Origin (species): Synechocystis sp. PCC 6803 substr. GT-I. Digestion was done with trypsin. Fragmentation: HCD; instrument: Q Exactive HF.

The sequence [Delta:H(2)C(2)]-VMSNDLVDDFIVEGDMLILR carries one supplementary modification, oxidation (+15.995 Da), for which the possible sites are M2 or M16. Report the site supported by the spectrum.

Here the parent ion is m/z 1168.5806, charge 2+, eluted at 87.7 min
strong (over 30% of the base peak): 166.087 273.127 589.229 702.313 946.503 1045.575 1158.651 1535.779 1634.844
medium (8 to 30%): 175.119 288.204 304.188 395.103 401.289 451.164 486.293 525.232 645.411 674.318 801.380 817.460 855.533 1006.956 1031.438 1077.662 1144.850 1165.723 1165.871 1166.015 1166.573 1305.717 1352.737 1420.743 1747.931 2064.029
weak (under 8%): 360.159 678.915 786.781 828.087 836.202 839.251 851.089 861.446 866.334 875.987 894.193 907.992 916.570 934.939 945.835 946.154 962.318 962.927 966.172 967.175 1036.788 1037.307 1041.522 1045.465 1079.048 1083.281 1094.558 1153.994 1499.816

Agreement with b5 at 589.229, y9 at 1045.575 and y13 at 1535.779 is found for M2 but not for M16. Site: M2. Peptide: [Delta:H(2)C(2)]-VM[Oxidation]SNDLVDDFIVEGDMLILR.

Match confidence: 0.90
Ions assigned:
175.119	y1
273.127	b2
288.204	y2
360.159	b3
401.289	y3
525.232	b5-CH4SO
589.229	b5
645.411	y5
674.318	a6
702.313	b6
801.380	b7
817.460	y7
946.503	y8
1031.438	b9
1045.575	y9
1158.651	y10
1305.717	y11
1420.743	y12
1535.779	y13
1634.844	y14
1747.931	y15
2064.029	y18